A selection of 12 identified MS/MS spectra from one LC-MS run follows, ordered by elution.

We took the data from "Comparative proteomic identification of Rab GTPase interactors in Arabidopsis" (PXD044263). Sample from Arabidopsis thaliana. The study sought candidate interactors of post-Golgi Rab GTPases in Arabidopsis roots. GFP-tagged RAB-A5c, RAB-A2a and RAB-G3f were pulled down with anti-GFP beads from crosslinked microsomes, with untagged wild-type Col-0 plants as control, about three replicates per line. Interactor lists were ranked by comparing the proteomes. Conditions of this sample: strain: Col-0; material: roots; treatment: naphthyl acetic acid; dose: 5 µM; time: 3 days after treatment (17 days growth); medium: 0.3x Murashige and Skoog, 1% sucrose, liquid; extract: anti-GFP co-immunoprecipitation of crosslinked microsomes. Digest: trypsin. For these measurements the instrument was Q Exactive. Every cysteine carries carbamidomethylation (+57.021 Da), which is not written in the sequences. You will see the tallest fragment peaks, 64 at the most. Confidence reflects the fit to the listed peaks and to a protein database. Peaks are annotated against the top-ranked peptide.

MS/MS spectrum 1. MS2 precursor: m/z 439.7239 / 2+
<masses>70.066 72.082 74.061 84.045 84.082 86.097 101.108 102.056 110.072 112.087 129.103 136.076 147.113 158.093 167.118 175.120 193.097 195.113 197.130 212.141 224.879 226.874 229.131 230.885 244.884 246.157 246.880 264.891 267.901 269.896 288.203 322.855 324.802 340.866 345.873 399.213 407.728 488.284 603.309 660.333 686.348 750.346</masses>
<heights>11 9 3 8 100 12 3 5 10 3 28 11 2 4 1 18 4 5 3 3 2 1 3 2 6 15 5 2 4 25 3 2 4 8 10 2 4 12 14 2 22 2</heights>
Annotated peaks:
y1 +R 175.120
y2 +A 246.157
y4 +LE 488.284
y5 +D 603.309
y6 +M[Oxidation] 750.346
y1-NH3 158.093
y2-NH3 229.131
y6-CH4SO 686.348
b2-CH4SO 212.141
a1 101.108
prec-CH4SO^2 407.728
Imm-E-H2O 84.045
Imm-K-NH3 84.082
Imm-L/I 86.097
Imm-E 102.056
Imm-R-NH3 112.087
Putative peptide: KM[Oxidation]DLEAR [confident, 99%]
Modified residues: oxidation on M2
Precursor error: +0.6 ppm
Bond coverage: 5 of 6

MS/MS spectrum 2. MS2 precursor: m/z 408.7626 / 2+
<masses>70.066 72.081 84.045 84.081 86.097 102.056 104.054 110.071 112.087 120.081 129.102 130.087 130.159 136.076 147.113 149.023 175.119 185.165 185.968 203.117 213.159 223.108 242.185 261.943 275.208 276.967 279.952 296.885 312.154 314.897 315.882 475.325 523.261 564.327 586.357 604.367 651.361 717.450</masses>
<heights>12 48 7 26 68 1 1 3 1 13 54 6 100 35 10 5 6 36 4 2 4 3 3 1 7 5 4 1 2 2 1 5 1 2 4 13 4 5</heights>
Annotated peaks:
y1 +K 147.113
y2 +K 275.208
y4 +SL 475.325
y5 +E 604.367
y6 +I 717.450
b2 +VI 213.159
y1-H2O 129.102
y1-NH3 130.087
y5-H2O 586.357
a2 185.165
internal LK 242.185
Imm-V 72.081
Imm-E-H2O 84.045
Imm-K-NH3 84.081
Imm-L/I 86.097
Imm-E 102.056
Putative peptide: VIESLKK [probable, 95%]
Modified residues: none
Precursor error: -1.2 ppm
Bond coverage: 5 of 6

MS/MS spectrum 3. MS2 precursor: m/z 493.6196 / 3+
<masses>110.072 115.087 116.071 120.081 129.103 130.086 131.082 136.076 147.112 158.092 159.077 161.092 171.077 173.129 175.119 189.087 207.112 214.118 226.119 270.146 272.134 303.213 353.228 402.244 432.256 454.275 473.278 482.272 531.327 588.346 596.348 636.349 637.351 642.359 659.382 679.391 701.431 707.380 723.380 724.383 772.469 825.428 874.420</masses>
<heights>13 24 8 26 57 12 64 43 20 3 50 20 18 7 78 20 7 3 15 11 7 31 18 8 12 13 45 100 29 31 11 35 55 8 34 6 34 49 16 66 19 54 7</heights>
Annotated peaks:
y1 +R 175.119
y2 +K 303.213
y3 +E 432.256
y4 +V 531.327
y5 +Q 659.382
y6 +L 772.469
b3 +RPV 353.228
b4 +E 482.272
b6 +PQ 707.380
y1-NH3 158.092
y5-NH3 642.359
a4 454.275
a6 679.391
Putative peptide: RPVEPQLQVEKR [confident, 99%]
Modified residues: none
Precursor error: +0.3 ppm
Bond coverage: 8 of 11

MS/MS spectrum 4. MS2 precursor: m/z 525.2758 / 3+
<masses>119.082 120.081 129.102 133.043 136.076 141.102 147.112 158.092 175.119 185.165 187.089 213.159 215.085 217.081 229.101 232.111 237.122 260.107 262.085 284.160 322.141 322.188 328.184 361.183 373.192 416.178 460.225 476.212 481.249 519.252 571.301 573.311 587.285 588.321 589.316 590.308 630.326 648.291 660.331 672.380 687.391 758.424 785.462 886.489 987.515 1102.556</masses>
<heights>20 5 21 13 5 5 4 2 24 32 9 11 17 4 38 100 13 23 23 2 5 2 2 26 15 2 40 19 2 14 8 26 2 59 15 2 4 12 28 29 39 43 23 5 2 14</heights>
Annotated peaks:
y1 +K 147.112
y5 588.321
y6 +V 687.391
y7 +A 758.424
y8 +Q 886.489
y9 +T 987.515
y10 +D 1102.556
b2 +CV 260.107
b3 +L 373.192
b5 +VD 587.285
y1-H2O 129.102
y5-NH3 571.301
a1 133.043
a2 232.111
internal VL-CO 185.165
internal VL 213.159
internal DT 217.081
internal LVD 328.184
internal DTQA 416.178
Putative peptide: CVLVDTQAVGNNRK [confident, 99%]
Modified residues: only the fixed ones
Precursor error: +0.9 ppm
Bond coverage: 9 of 13

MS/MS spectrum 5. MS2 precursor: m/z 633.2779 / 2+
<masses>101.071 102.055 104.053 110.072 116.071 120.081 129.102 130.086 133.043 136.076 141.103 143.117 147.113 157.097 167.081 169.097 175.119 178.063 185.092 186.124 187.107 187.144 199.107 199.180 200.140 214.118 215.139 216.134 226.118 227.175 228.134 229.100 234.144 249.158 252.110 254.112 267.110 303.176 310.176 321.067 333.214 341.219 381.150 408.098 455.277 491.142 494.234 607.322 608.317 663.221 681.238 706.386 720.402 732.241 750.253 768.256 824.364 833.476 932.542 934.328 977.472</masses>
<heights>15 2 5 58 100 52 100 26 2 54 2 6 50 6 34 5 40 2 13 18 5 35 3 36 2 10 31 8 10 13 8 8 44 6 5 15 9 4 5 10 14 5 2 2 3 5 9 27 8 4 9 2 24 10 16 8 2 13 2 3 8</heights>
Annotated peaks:
y1 +P 116.071
y2 +V 215.139
b2 +CC 321.067
b3 +S 408.098
b6 +TTA 681.238
b7 +S 768.256
b4-H2O 491.142
b6-H2O 663.221
b7-H2O 750.253
b9-H2O 934.328
a1 133.043
Putative peptide: CCSTTASPSVVP [confident, 99%]
Modified residues: only the fixed ones
Precursor error: -1.2 ppm
Bond coverage: 6 of 11

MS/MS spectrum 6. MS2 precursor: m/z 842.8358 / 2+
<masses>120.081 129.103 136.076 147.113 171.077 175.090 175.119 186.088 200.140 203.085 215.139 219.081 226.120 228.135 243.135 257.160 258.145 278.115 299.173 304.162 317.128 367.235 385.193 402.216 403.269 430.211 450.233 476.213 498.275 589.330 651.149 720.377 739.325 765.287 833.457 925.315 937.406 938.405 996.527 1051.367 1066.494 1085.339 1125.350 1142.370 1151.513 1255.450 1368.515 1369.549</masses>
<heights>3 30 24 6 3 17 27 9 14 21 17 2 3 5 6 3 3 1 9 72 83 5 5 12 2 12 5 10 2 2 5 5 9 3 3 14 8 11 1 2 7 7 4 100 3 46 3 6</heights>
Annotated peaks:
y1 +R 175.119
y2 +E 304.162
y4 +GD 476.213
y6 +CE 765.287
y7 +C 925.315
y8 +C 1085.339
y9 +G 1142.370
y10 +L 1255.450
b2 +MA 203.085
b3 +N 317.128
b4 +L 430.211
y9-NH3 1125.350
a2 175.090
a4 402.216
internal AN 186.088
internal NL-CO 200.140
internal NL 228.135
internal ANL 299.173
Putative peptide: MANLLGCCCEGDER [probable, 90%]
Modified residues: only the fixed ones
Precursor error: +5.8 ppm
Bond coverage: 10 of 13

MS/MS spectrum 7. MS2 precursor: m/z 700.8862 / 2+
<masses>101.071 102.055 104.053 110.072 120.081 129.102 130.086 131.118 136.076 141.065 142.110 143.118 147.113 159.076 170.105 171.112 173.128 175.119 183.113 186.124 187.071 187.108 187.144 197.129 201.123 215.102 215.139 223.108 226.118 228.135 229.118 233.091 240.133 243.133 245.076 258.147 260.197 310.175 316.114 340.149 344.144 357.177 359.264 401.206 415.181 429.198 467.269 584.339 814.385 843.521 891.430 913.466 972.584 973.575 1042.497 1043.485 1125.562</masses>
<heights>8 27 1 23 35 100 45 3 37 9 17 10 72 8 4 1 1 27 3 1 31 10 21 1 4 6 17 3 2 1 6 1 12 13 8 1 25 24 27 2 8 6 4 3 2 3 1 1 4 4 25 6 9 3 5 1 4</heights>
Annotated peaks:
y1 +K 147.113
y2 +L 260.197
y3 +V 359.264
y7 843.521
y8 +E 972.584
b2 +AD 187.071
b3 +E 316.114
b4 +L 429.198
b7 +EKQ 814.385
b8 +V 913.466
b9 +E 1042.497
y1-H2O 129.102
y1-NH3 130.086
a2 159.076
a4 401.206
internal QVE 357.177
Imm-Q 101.071
Imm-E 102.055
Putative peptide: ADELEKQVEVLK [confident, 99%]
Modified residues: none
Precursor error: +1.4 ppm
Bond coverage: 9 of 11

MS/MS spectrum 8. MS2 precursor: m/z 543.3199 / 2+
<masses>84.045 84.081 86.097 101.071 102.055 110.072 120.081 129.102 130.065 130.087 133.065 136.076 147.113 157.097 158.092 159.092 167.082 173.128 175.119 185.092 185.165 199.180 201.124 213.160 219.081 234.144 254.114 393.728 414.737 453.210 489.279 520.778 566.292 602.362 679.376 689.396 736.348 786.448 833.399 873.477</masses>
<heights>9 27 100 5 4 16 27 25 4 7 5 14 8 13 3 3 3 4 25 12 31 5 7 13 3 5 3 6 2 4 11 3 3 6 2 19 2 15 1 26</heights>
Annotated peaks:
y1 +R 175.119
y4 +SNL 489.279
y5 +I 602.362
y6 +S 689.396
y7 +P 786.448
y7^2 393.728
y8 +S 873.477
b2 +LV 213.160
y1-NH3 158.092
a2 185.165
internal SP-CO 157.097
internal SP-H2O 167.082
internal SI-CO 173.128
internal SP 185.092
internal SI 201.124
Imm-L/I 86.097
Putative peptide: LVSPSISNLR [confident, 99%]
Modified residues: none
Precursor error: +1.1 ppm
Bond coverage: 6 of 9
Another precursor seems to contribute: LLDSHLIPSAGASESK (3+, m/z 542.29): y1 147.113, y2 234.144, b5 566.292, b6 679.376, y8 736.348, y9 833.399

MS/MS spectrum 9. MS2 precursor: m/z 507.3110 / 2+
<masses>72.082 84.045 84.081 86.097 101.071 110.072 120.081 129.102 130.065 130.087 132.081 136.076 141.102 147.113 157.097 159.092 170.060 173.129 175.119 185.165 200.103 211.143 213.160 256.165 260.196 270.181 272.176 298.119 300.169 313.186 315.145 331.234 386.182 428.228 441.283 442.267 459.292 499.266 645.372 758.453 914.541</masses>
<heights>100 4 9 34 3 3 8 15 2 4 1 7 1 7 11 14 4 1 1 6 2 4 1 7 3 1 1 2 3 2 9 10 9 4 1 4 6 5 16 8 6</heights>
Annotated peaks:
y1 +K 147.113
y2 +L 260.196
y3 +A 331.234
y4 +Q 459.292
y5 +W 645.372
y6 +I 758.453
y8 +GV 914.541
b2 +VG 157.097
b3 +V 256.165
y1-NH3 130.087
y4-H2O 441.283
y4-NH3 442.267
a2 129.102
internal VI-CO 185.165
internal QA 200.103
internal VI 213.160
internal GVI 270.181
internal IW-CO 272.176
internal IW 300.169
internal QAL 313.186
internal WQ 315.145
internal WQA 386.182
internal IWQ 428.228
internal IWQA 499.266
Imm-V 72.082
Imm-Q-NH3 84.045
Imm-K-NH3 84.081
Imm-L/I 86.097
Imm-Q 101.071
Imm-W 159.092
Putative peptide: VGVIWQALK [confident, 99%]
Modified residues: none
Precursor error: +0.5 ppm
Bond coverage: 8 of 8

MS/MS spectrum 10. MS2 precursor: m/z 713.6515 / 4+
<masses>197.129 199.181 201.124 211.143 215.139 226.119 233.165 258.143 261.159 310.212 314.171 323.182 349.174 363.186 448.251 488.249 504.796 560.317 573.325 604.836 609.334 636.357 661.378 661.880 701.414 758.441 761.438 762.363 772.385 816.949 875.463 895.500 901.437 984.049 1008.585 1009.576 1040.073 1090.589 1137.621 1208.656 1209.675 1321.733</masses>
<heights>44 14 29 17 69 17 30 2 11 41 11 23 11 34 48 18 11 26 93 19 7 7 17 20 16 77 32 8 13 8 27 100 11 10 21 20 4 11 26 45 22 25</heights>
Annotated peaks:
y3 +SEK 363.186
y5 +PI 573.325
y6 +K 701.414
y7 +G 758.441
y8 +H 895.500
y8^2 448.251
y9 +I 1008.585
y9^2 504.796
y10 +E 1137.621
y11 +A 1208.656
y11^2 604.836
y12 +L 1321.733
y12^2 661.378
y14^2 +SL 761.438
b2 +IT 215.139
y2-H2O 258.143
y10-H2O^2 560.317
y15-NH3^2 816.949
b2-H2O 197.129
b3-H2O 310.212
internal SL 201.124
internal PI 211.143
internal IF-CO 233.165
internal IF 261.159
internal LAE 314.171
internal HGK 323.182
y12^2 iso1 661.880
Putative peptide: ITIFGNKLDSLQSLLAEIHGKPISEK [probable, 90%]
Modified residues: none
Precursor error: -3.0 ppm
Bond coverage: 11 of 25

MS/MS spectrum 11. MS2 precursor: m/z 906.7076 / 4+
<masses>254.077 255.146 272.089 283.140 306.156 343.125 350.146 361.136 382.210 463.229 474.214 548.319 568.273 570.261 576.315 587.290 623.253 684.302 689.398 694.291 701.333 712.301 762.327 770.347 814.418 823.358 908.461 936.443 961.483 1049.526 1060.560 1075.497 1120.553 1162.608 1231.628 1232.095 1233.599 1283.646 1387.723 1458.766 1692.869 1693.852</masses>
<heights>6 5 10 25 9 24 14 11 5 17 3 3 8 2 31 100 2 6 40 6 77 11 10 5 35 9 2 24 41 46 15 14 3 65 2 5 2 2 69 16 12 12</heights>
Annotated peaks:
y6 587.290
y7 +N 701.333
y8 +I 814.418
y9 +F 961.483
y10 +V 1060.560
y13 +PMV 1387.723
y14 +A 1458.766
y16 +PH 1692.869
y25^2 1231.628
b4 361.136
b5 +I 474.214
b8 +PDH 823.358
b9 +L 936.443
b10 +L 1049.526
b11 +L 1162.608
y6-NH3 570.261
y7-NH3 684.302
b3-H2O 272.089
b4-H2O 343.125
internal PGGA 283.140
internal APH 306.156
internal PDH 350.146
internal PGGAV 382.210
internal IPDH 463.229
internal PDHLL 576.315
internal PDHLLL 689.398
Putative peptide: DSSAIPDHLLLPGGAVADMAPHAPMVVFINPNSGGR [probable, 90%]
Modified residues: none
Precursor error: -0.3 ppm
Bond coverage: 14 of 35

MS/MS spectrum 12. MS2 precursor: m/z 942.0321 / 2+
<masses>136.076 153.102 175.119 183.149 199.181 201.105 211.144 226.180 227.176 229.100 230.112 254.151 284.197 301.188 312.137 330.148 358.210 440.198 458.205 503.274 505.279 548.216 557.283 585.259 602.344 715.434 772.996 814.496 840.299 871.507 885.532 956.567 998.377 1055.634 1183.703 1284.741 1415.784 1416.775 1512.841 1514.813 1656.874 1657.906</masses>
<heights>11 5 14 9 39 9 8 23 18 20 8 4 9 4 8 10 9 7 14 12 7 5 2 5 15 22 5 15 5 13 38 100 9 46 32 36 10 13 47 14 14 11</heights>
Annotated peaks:
y1 +R 175.119
y4 +AAW 503.274
y5 +V 602.344
y6 +I 715.434
y7 +V 814.496
y8 +A 885.532
y9 +A 956.567
y10 +V 1055.634
y11 +Q 1183.703
y12 +T 1284.741
y13 +M 1415.784
y14 +P 1512.841
y16 +GS 1656.874
b2 +LI 227.176
b3 +G 284.197
a2 199.181
internal PM-CO 201.105
internal PM 229.100
internal TQ 230.112
internal PMT-H2O 312.137
internal PMT 330.148
internal PMTQ 458.205
Putative peptide: LIGSPMTQVAAVIVAAWR [confident, 99%]
Modified residues: none
Precursor error: -0.1 ppm
Bond coverage: 14 of 17
Protein match: Protein NRT1/ PTR FAMILY 6.3 (NPF6.3, Q05085)
Residues: 247-264